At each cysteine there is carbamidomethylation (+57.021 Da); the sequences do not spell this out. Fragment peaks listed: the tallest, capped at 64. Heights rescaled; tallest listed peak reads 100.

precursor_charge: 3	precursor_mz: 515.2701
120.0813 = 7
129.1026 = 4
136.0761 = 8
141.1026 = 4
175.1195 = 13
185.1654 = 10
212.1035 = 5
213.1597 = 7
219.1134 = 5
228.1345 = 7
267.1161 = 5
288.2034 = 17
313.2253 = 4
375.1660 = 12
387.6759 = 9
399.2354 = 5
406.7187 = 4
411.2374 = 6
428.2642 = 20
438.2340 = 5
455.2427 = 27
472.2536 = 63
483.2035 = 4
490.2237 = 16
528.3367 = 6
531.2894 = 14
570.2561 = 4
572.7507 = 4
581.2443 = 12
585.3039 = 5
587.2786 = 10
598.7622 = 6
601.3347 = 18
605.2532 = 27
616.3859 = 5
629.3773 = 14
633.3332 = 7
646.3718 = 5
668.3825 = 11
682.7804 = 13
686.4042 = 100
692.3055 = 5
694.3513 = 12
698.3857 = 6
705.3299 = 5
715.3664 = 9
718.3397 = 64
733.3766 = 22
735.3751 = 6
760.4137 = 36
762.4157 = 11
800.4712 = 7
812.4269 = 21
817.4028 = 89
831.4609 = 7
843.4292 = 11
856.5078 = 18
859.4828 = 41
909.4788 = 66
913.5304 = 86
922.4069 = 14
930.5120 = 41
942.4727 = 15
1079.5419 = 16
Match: FPNYIPPKDPAER
Assignment confidence: 99%
Mass error: +3.5 ppm
Share of listed intensity explained: 22%
Bonds covered: 7 of 12
From protein: Putative ubiquinol-cytochrome c reductase hinge protein (BN1205_011230, A0A125YUA6)
Location: 13-25
Organism: Toxoplasma gondii
Observed mass: 1542.788 Da
Order not fixed by the main ion series: F1-I5, A11-E12
Peaks accounted for:
y1 +R	175.1195
y4 +PAE	472.2536
y5 +D	587.2786
y6 +K	715.3664
y7 +P	812.4269
y7 2+	406.7187
y8 +P	909.4788
y8 2+	455.2427
b10 2+	585.3039
y5-NH3	570.2561
int(PNY)	375.1660
int(PPKD)	438.2340
F immonium	120.0813
Y immonium	136.0761

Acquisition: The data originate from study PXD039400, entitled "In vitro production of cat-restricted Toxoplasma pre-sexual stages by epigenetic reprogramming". Organisms in this study: Homo sapiens and Toxoplasma gondii RH. Sample details: strain: RH AP2XII-1 mAID / AP2XI-2 mAID; material: infected human foreskin fibroblast cells; genotype: AP2XII-1 and AP2XI-2 conditional double knockdown (auxin-inducible degron); treatment: indole-3-acetic acid (AP2 depletion); time: 48 h; medium: DMEM with 10% fetal bovine serum. The enzyme used for digestion was trypsin. Instrument = Q Exactive HF.